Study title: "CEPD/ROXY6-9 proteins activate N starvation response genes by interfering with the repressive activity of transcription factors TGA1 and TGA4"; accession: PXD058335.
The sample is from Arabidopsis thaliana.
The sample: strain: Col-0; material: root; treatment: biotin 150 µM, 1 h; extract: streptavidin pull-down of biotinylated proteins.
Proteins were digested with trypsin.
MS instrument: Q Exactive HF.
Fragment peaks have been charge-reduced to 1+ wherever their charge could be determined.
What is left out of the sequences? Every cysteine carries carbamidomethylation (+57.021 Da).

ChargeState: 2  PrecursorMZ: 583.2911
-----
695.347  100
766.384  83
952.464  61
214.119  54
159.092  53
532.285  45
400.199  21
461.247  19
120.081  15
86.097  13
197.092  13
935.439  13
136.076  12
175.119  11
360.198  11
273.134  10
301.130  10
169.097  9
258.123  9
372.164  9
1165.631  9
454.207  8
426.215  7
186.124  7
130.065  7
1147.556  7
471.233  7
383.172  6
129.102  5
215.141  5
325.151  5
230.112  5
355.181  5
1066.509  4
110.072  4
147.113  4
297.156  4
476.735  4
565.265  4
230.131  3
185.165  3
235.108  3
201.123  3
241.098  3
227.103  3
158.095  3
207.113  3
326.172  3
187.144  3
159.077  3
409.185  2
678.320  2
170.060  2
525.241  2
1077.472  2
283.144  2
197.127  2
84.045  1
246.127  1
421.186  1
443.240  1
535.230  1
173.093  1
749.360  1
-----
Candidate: VNWAYATGQR, 0.99
Modifications: none
Monoisotopic mass: 1164.5676 Da
Bond coverage: 8 of 9
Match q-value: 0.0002
Observed mass: 1164.568 Da
Peak identities:
-----
695.347  100 <y6>
766.384  83 <y7>
952.464  61 <y8>
214.119  54 <b2>
159.092  53 <immonium W>
532.285  45 <y5>
400.199  21 <b3>
461.247  19 <y4>
120.081  15 <?>
86.097  13 <?>
197.092  13 <b2-NH3>
935.439  13 <y8-NH3>
136.076  12 <immonium Y>
175.119  11 <y1>
360.198  11 <y3>
273.134  10 <internal NW-CO>
301.130  10 <internal NW>
169.097  9 <?>
258.123  9 <internal WA>
372.164  9 <internal NWA>
1165.631  9 <?>
454.207  8 <b4-NH3>
426.215  7 <?>
186.124  7 <a2>
130.065  7 <?>
1147.556  7 <?>
471.233  7 <b4>
383.172  6 <b3-NH3>
129.102  5 <?>
215.141  5 <?>
325.151  5 <?>
230.112  5 <internal ATG>
355.181  5 <?>
1066.509  4 <y9>
110.072  4 <?>
147.113  4 <?>
297.156  4 <?>
476.735  4 <y8^2>
565.265  4 <?>
230.131  3 <?>
185.165  3 <?>
235.108  3 <internal AY>
201.123  3 <?>
241.098  3 <?>
227.103  3 <?>
158.095  3 <?>
207.113  3 <internal AY-CO>
326.172  3 <?>
187.144  3 <?>
159.077  3 <internal TG>
409.185  2 <?>
678.320  2 <y6-NH3>
170.060  2 <?>
525.241  2 <y9-NH3^2>
1077.472  2 <?>
283.144  2 <?>
197.127  2 <?>
84.045  1 <immonium Q-NH3>
246.127  1 <?>
421.186  1 <internal WAY>
443.240  1 <y4-H2O>
535.230  1 <internal NWAY>
173.093  1 <internal AT>
749.360  1 <y7-NH3>
-----